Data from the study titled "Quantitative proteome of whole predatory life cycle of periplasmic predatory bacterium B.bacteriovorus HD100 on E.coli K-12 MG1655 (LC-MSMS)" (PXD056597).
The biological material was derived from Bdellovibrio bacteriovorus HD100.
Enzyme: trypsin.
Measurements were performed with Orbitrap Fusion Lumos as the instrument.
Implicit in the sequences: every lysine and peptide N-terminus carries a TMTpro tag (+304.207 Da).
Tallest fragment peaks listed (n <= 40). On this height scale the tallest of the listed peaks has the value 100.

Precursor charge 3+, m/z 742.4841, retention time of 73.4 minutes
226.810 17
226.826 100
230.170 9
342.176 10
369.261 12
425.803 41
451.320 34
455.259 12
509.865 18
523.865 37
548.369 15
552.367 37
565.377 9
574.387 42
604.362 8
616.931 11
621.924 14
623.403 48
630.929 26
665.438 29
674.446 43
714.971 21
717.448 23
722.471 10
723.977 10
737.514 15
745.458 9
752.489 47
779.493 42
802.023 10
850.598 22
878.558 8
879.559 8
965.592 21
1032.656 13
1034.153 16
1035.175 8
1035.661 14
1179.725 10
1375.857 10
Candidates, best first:
* KIPVTISVGVATK (99%)
Mods: only the fixed ones | Chemical formula: C84[13C]21H184N18[15N]6O26 | Theoretical neutral mass: 2224.4340 Da | Precursor mass error: -1.6 ppm | Intensity explained: 67% | Source protein: diguanylate cyclase (Bd0742, Q6MPU8) | Position in protein: 275-287 | Protein's organism: Bdellovibrio bacteriovorus | Residues whose order the peaks leave open: P3-V4
Explained peaks:
ion	m/z
b1++	369.26
b2++	425.80
y1	451.32
b4++	523.87
y2	552.37
b5-H2O++	565.38
b5++	574.39
b6-H2O++	621.92
y3	623.40
b6++	630.93
b7-H2O++	665.44
b7++	674.45
b8-H2O++	714.97
y4	722.47
b8++	723.98
b1	737.51
b9++	752.49
y5	779.49
b10++	802.02
b2	850.60
y6	878.56
b12-NH3++	879.56
y7	965.59
y9	1179.73